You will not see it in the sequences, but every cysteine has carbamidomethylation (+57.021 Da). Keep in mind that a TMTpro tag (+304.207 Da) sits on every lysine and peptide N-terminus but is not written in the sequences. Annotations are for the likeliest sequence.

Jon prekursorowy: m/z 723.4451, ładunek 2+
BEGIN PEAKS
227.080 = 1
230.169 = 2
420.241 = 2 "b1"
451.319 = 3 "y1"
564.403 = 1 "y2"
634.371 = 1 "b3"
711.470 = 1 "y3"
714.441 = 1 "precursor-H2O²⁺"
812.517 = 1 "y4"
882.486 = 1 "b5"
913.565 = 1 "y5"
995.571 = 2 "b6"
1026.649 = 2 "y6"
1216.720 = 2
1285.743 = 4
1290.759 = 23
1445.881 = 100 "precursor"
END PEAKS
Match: DLTTFLK [probable, 90%]
Chemical formula: C55[13C]14H114N10[15N]4O18
Calculated mass: 1444.8787 Da
Cleavages seen: 6 of 6
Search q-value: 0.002
Order taken from the database: none

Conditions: The protease here was trypsin. Instrument used: Orbitrap Exploris 480. Fragments with a clear isotope pattern were recalculated as singly charged ions.